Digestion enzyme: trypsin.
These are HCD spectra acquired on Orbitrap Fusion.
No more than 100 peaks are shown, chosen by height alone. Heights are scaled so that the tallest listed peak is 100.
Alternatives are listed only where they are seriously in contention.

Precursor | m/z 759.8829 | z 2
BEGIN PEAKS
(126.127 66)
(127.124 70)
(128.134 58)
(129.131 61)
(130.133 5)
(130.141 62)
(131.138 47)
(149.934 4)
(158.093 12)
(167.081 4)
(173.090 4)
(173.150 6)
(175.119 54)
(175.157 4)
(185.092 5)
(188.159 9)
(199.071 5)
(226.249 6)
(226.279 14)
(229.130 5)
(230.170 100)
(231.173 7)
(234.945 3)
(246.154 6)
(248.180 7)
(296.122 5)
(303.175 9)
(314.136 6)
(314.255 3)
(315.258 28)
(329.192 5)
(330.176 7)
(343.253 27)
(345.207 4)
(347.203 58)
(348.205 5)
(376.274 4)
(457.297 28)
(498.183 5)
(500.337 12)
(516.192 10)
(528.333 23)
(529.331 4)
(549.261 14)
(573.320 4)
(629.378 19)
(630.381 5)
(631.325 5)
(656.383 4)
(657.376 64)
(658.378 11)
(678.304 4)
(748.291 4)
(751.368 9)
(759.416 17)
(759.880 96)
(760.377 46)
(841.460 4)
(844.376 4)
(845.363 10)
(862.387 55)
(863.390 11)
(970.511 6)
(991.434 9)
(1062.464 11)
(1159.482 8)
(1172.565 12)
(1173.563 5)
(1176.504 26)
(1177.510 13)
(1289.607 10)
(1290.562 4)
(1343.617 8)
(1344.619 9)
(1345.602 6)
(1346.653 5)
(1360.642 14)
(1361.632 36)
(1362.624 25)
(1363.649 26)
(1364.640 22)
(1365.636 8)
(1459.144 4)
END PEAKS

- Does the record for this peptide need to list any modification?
  Yes, the following: a TMT 6/10/11-plex tag on the N-terminus.

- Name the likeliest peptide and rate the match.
  * (+229.16)-INAEPSESDTAR 0.99

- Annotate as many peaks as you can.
  reporter at 126.127, reporter at 127.124, reporter at 128.134, reporter at 129.131, reporter at 130.133, reporter at 130.141, reporter at 131.138, y1-17 at 158.093, internal PS-18 at 167.081, internal TA at 173.090, y1 at 175.119, internal PS at 185.092, y2-17 at 229.130, cleaved tag at 230.170, cleaved tag isotope at 231.173, y2 at 246.154, internal EPS-18 at 296.122, internal EPS at 314.136, a1 at 315.258, y3-18 at 329.192, y3-17 at 330.176, b1 at 343.253, y3 at 347.203, y3 isotope at 348.205, b2 at 457.297, a3 at 500.337, internal PSESD at 516.192, b3 at 528.333, b3 isotope at 529.331, y5 at 549.261, a4 at 629.378, a4 isotope at 630.381, b4 at 657.376, b4 isotope at 658.378, y6 at 678.304, precursor-17^2 at 751.368, precursor^2 at 759.880, precursor^2 isotope at 760.377, b6 at 841.460, y8-18 at 844.376, y8-17 at 845.363, y8 at 862.387, y8 isotope at 863.390, b7 at 970.511, y9 at 991.434, y10 at 1062.464, y11-17 at 1159.482, b9 at 1172.565, b9 isotope at 1173.563, y11 at 1176.504, y11 isotope at 1177.510

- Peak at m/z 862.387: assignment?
  You are looking at y8 at m/z 862.387, which corresponds to the last 8 residues (PSESDTAR), charge 1+.

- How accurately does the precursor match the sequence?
  theoretical_mz=759.8835; error=-0.8 ppm.

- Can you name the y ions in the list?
  y1, y2, y3, y5, y6, y8, y9, y10 and y11.